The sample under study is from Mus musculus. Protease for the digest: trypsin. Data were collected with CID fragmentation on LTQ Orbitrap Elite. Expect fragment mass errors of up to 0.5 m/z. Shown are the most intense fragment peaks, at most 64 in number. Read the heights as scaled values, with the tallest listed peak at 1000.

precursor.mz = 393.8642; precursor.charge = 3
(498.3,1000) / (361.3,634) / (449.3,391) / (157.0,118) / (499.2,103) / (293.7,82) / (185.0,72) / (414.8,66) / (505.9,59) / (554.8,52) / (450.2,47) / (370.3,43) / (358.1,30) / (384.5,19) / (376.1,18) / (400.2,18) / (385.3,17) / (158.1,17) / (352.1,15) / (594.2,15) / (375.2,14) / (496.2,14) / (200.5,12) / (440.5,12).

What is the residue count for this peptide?
Residues: 10.

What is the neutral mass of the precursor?
Result 1178.571 Da; calc: (m/z − 1.00728) × 3.

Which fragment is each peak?
y5^2 293.7 | y6^2 358.1 | y7^2 414.8 | y8^2 498.3 | y9^2 554.8 | y9^3 370.3 | b2 185.0 | y8-H3PO4^2 449.3 | y9-H3PO4^2 505.9 | b5-H3PO4 496.2 | a2 157.0 | prec-H3PO4^3 361.3

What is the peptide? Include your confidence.
AIS(+79.97)LEGEPRK
Probability: 99%

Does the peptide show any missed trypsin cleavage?
1; cleavage was missed after R9.

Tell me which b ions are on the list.
b2.

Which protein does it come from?
Disks large homolog 2 (Dlg2, Q91XM9), residues 412 to 421.